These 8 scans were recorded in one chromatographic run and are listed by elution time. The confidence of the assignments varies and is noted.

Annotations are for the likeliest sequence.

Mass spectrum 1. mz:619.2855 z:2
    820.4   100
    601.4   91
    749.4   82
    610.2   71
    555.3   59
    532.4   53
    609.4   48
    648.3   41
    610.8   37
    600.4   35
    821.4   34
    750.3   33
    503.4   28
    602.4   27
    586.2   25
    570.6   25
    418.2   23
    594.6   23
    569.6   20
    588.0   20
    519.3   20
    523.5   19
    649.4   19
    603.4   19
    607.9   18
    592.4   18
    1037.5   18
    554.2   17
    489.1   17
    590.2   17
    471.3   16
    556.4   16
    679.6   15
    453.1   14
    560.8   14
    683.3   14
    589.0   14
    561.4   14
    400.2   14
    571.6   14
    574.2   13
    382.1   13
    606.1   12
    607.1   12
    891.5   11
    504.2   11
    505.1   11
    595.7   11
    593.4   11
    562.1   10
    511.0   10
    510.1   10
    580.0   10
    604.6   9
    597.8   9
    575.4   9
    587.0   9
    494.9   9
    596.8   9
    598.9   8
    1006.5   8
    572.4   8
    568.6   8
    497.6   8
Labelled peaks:
y9 820.4
y8 749.4
p-18^2+ 610.2
y12^2+ 532.4
y7 648.3
y9 M+1 821.4
y8 M+1 750.3
b5 418.2
y7 M+1 649.4
b6 489.1
b7 590.2
b6-18 471.3
y6 561.4
b5-18 400.2
y10 891.5
y11 1006.5
Possible sequences:
1) SSGN[Deamidated]AATSGNAATK, 0.98
Protein match: Poly(A) polymerase alpha (PAPOLA, P51003); Species: Homo sapiens; Stretches of unproven order: G9-K14

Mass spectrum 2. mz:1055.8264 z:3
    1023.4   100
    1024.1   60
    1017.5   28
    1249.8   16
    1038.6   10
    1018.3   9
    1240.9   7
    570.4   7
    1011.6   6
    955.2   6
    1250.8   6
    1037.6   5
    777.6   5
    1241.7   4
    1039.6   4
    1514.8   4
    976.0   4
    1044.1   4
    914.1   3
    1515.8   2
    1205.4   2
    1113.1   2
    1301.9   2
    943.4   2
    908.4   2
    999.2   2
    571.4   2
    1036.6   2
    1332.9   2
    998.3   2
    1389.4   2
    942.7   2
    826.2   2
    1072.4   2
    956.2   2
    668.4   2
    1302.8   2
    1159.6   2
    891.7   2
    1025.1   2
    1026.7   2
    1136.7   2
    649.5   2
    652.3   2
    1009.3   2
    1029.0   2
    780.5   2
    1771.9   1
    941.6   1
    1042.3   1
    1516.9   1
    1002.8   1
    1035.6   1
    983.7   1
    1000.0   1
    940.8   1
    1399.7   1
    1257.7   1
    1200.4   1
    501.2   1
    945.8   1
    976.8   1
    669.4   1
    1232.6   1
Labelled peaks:
p-98^3+ 1023.4
b24^2+ 1249.8
y6-98 570.4
b17^2+ 955.2
y17-98^2+ 777.6
b13 1514.8
b13 M+1 1515.8
b21^2+ 1113.1
y25-98^2+ 1301.9
b8 908.4
Possible sequences:
1) AAVSHWQQQSYLDSGIHSGATTTAPS[Phospho]LSGK, 0.50
2) AAVSHWQQQSYLDSGIHSGATTTAPSLS[Phospho]GK, 0.45
Too few site-determining ions to place the modification firmly.
Protein match: Catenin beta-1 (CTNNB1, P35222); Species: Homo sapiens

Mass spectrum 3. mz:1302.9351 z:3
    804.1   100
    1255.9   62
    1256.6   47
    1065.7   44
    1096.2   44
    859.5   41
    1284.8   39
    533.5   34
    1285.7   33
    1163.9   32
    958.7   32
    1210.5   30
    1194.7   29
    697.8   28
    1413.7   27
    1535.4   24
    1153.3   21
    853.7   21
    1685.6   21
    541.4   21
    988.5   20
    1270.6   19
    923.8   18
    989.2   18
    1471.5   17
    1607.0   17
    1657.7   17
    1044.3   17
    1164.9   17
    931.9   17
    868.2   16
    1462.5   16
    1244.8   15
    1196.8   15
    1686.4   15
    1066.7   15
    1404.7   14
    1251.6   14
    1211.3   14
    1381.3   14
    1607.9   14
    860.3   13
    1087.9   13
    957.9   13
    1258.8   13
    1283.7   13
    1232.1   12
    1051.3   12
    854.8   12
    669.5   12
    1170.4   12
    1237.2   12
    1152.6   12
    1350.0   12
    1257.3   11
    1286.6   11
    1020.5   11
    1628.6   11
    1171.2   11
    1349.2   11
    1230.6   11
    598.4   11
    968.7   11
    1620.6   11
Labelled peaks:
y15^2+ 804.1
y10 1065.7
y20^2+ 1096.2
y10^2+ 533.5
b11 or y22^2+ 1210.5
y11 1194.7
y25^2+ 1413.7
y8 853.7
y5 541.4
y18^2+ 988.5
y26^2+ or b13-17 1471.5
y15 1607.0
y30^2+ 1657.7
y17^2+ 931.9
y16^2+ 868.2
y26-18^2+ 1462.5
y10 M+1 1066.7
y15 M+1 1607.9
y8 M+1 854.8
y6 669.5
y21^2+ 1152.6
b22^2+ 1257.3
y24^2+ 1349.2
y9 968.7
Possible sequences:
1) YDEEGGGEEDQ[Deamidated]DYDLSQLQQPDTVEPDAIKPVGIR, 0.45
2) YDEEGGGEEDQDYDLSQLQQPDTVEPDAIKPVGIR as its M+1 isotope, 0.45
3) YDEEGGGEEDQDYDLSQ[Deamidated]LQQPDTVEPDAIKPVGIR, 0.05
Protein match: Cadherin-2 (CDH2, P19022); Species: Homo sapiens

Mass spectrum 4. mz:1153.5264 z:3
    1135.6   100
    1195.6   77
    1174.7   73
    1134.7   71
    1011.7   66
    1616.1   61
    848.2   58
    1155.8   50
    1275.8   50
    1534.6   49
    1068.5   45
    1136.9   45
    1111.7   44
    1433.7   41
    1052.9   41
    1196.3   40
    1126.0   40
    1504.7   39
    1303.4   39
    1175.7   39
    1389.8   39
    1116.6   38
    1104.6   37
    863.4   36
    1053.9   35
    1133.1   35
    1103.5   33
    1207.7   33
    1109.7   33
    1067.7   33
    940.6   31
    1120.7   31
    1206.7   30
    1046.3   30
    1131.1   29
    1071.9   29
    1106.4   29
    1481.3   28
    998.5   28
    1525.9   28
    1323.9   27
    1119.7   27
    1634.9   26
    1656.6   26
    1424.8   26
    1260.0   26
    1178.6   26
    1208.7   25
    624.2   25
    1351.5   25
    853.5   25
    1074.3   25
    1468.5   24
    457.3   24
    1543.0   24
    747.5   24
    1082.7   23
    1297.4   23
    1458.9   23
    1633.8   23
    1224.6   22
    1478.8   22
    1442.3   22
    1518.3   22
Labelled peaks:
y21^2+ 1195.6
y9 1174.7
y8 1011.7
y28^2+ 1616.1
y10 1275.8
y27^2+ 1534.6
b9 1068.5
y12 1504.7
y23^2+ 1303.4
y9 M+1 1175.7
y11 1389.8
y19^2+ 1103.5
b8 940.6
y13 M+1 1634.9
b29^2+ 1656.6
y22^2+ 1260.0
b12 1351.5
b7 853.5
y6 747.5
y13 1633.8
Possible sequences:
1) NLYDSMESKPSVDSGTLEDNTYYTDLLQMK as its M+1 isotope, 0.45
2) NLYDSMESKPSVDSGTLEDN[Deamidated]TYYTDLLQMK, 0.45
3) N[Deamidated]LYDSMESKPSVDSGTLEDNTYYTDLLQMK, 0.05
A deamidated peptide is hard to tell from a heavier isotope of the unmodified one.
Protein match: Protein Spindly (SPDL1, Q96EA4); Species: Homo sapiens

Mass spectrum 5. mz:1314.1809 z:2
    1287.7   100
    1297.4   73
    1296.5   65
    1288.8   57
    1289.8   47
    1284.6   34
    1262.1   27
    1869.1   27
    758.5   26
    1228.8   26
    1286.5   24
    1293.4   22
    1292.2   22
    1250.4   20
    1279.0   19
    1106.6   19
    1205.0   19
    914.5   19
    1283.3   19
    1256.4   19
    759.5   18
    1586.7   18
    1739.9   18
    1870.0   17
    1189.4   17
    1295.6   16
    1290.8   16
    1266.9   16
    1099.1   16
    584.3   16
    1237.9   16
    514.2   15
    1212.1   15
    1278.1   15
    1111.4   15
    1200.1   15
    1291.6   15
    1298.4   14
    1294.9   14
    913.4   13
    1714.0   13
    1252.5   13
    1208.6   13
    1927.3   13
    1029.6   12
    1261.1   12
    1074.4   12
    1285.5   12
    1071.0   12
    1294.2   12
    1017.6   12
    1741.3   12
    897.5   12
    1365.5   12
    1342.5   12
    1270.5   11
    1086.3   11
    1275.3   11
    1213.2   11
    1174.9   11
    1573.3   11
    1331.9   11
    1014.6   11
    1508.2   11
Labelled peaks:
y7 758.5
b8 914.5
b5-17 584.3
b4 514.2
y15 1714.0
b8-17 897.5
Possible sequences:
1) RVEESVVN[Deamidated]QGWITLQEAGINLDR, 0.45
2) RVEESVVNQGWITLQEAGINLDR as its M+1 isotope, 0.10
3) something else, 0.45
A deamidated peptide is hard to tell from a heavier isotope of the unmodified one.

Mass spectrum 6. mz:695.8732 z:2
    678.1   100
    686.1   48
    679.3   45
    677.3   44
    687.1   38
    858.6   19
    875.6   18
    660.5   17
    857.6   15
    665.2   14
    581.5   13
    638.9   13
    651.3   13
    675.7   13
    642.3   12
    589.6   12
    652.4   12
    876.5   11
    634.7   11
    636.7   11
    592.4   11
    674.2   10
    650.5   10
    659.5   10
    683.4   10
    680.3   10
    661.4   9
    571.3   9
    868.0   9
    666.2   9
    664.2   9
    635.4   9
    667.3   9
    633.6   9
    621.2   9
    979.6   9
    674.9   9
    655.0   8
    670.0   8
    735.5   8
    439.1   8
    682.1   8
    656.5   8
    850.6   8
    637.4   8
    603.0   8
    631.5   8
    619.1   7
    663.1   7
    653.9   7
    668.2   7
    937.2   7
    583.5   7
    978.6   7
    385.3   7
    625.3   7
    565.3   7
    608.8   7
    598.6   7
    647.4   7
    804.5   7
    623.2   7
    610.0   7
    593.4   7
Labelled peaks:
p-18^2+ 686.1
y8 875.6
y8 M+1 876.5
b7 683.4
y9 978.6
y3 385.3
Possible sequences:
1) NLALCPANHAPLR as its M+1 isotope, 0.35
2) N[+0.9840]LALCPANHAPLR, 0.10
3) something else, 0.55
A deamidated peptide is hard to tell from a heavier isotope of the unmodified one.

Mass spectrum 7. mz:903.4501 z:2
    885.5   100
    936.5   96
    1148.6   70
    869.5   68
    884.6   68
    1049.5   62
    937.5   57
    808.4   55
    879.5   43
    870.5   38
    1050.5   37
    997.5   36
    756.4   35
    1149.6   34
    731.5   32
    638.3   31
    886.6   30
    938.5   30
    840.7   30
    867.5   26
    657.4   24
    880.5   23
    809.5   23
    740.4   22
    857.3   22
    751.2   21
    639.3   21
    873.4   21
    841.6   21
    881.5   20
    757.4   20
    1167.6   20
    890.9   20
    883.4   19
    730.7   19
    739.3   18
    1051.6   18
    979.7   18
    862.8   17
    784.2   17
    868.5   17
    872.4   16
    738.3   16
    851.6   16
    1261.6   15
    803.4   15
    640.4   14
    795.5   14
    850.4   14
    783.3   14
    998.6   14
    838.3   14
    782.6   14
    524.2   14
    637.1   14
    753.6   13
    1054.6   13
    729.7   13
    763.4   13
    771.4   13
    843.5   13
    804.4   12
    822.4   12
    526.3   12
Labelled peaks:
y9 936.5
y11 1148.6
b9 869.5
y10 1049.5
y9 M+1 937.5
y7 808.4
y8 879.5
b9 M+1 870.5
y10 M+1 1050.5
b11 997.5
b8 756.4
y11 M+1 1149.6
y5 638.3
b7 657.4
y8 M+1 880.5
y7 M+1 809.5
b8 M+1 757.4
b13 1167.6
b8-17 739.3
b8-18 738.3
y12 1261.6
b11 M+1 998.6
y4 524.2
b12 1054.6
b6-18 526.3
Possible sequences:
1) TGDAAQIVIGAGINMAM[Oxidation]R as its M+1 isotope, 0.90
Protein match: Bifunctional ligase/repressor BirA (birA, P06709); Species: Escherichia coli; Stretches of unproven order: T1-Q6, M15-R18

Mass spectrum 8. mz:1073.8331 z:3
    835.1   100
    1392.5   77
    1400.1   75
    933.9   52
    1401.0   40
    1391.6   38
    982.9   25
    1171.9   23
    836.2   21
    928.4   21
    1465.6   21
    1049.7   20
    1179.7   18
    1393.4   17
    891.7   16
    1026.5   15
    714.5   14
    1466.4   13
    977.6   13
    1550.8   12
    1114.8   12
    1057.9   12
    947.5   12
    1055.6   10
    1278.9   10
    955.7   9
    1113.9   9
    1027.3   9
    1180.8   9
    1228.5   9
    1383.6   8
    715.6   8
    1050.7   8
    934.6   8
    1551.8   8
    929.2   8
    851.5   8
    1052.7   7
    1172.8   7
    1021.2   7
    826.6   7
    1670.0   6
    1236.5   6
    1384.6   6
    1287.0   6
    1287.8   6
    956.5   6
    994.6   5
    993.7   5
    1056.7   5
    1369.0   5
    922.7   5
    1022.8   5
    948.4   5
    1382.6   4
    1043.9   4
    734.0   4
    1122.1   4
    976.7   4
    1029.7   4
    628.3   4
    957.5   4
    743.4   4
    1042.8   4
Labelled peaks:
y15^2+ 835.1
y25^2+ 1392.5
b18^2+ 982.9
y21^2+ 1171.9
y26^2+ 1465.6
y27^3+ 1026.5
y6 714.5
y26^3+ 977.6
b14 1550.8
y20^2+ 1114.8
y23^2+ 1278.9
b20^2+ 1113.9
y22^2+ 1228.5
y6 M+1 715.6
b14 M+1 1551.8
y7 851.5
y9 993.7
y11^2+ 628.3
Possible sequences:
1) AAM[Oxidation]FPETLDEGMQIPSTQ[Deamidated]FDAAHPTNVQR, 0.65
2) AAM[Oxidation]FPETLDEGMQ[Deamidated]IPSTQFDAAHPTNVQR, 0.15
3) something else, 0.20
Too few site-determining ions to place the modification firmly.

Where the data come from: The sample was sourced from Homo sapiens. Peptides were produced with trypsin as the protease. Acquired on LTQ Orbitrap Velos with CID. Low-resolution MS/MS; allow 0.5 m/z on fragment masses.